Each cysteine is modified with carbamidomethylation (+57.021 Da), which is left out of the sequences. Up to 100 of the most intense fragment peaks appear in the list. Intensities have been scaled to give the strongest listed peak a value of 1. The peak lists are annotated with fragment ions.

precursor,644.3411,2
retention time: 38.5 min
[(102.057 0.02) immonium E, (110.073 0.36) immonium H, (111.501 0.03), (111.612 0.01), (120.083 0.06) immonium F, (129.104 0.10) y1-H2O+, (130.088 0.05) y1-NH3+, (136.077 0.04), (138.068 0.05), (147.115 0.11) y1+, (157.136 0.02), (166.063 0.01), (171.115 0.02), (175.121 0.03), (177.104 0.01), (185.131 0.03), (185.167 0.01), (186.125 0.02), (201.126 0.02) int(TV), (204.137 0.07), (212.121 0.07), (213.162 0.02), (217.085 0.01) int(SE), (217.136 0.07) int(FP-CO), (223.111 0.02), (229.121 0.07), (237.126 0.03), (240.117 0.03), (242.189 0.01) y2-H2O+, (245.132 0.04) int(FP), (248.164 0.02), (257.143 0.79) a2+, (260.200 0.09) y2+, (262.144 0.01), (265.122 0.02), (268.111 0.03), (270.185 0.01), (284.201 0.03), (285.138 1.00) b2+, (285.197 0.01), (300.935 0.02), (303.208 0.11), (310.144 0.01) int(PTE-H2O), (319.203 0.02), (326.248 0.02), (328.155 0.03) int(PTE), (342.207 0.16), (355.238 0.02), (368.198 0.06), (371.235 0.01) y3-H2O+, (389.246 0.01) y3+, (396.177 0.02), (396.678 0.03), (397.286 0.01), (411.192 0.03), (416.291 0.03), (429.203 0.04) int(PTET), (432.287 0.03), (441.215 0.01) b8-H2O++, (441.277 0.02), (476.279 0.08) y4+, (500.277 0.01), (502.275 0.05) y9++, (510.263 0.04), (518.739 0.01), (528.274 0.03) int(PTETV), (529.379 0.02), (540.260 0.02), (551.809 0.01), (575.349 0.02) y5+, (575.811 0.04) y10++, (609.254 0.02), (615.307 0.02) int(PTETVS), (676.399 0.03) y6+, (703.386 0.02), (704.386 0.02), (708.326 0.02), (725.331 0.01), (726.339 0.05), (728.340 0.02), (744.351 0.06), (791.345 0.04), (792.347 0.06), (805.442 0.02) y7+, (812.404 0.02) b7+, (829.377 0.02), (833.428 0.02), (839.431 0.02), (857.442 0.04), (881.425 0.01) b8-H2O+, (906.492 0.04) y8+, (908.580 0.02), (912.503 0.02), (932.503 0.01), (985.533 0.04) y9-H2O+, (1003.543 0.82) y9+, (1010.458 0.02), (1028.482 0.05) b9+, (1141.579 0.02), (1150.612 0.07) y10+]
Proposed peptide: HFPTETVSEIK - secure
Mods: none | Mass error: +13.2 ppm | Share of listed intensity explained: 68% | Bond coverage: 10 of 10 | Neutral mass: 1286.668 Da | Residues the ladder does not order: none

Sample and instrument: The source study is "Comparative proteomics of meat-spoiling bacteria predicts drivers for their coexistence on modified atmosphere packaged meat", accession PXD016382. Sample conditions: material: bacterial cells; medium: meat simulation medium; time: exponential growth phase. Proteolysis was carried out with trypsin. Fragmentation: HCD; instrument: Q Exactive HF-X.